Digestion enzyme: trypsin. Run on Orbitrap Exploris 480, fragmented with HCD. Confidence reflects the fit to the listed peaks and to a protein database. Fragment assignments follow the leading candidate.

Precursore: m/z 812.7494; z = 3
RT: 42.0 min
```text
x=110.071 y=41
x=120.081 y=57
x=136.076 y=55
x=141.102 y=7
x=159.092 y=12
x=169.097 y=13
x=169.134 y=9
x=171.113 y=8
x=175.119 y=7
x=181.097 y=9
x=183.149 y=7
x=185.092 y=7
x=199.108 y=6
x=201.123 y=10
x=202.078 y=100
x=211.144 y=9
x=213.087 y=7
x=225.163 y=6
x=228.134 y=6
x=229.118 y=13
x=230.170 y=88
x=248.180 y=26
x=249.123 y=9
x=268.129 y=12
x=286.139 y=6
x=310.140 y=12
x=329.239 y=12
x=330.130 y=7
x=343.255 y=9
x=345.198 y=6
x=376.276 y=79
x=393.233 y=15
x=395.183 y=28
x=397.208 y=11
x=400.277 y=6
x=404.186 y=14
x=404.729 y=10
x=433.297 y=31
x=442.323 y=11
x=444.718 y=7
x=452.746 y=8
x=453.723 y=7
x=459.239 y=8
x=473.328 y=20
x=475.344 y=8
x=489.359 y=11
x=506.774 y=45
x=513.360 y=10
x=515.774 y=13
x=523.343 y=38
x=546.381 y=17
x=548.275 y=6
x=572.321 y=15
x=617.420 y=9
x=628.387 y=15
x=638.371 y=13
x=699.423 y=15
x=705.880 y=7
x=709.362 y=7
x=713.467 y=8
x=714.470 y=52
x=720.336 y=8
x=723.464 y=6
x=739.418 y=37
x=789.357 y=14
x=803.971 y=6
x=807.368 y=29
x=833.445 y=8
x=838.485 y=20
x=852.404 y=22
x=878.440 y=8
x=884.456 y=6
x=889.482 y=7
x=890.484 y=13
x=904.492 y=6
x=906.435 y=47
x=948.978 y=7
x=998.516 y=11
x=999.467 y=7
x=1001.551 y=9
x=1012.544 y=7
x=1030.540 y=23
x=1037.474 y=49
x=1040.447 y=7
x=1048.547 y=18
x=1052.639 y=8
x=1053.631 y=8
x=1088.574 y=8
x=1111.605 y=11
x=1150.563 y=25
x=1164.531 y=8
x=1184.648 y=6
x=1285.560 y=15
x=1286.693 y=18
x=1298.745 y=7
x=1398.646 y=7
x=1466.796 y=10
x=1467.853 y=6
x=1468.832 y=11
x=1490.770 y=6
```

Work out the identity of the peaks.
230.170 intact tag | 376.276 y1 | 120.081 Imm-F | 136.076 Imm-Y | 1037.474 b8 | 906.435 b7 | 523.343 y2 | 739.418 y4 | 807.368 b6 | 1150.563 b9 | 838.485 y5 | 1286.693 y9 | 789.357 b6-H2O | 638.371 y3 | 268.129 int. PTS-H2O | 1001.551 y6 | 720.336 b5 | 878.440 a7 | 1088.574 y7 | 286.139 int. PTS

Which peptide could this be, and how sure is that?
(tmt)-MMGGNSVMLPTSYVTDFK(tmt)
Chance of being right: 0.99

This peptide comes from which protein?
Aminotransferase (AOB46_10510, A0A0N0ZWT2, Chryseobacterium indologenes), residues 134 to 151 (not unique: other genes encoding it, 1).

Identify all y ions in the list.
y1, y2, y3, y4, y5, y6, y7 and y9.

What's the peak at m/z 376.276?
Ion y1 is the peak at m/z 376.276: the last residue (K), charge 1+.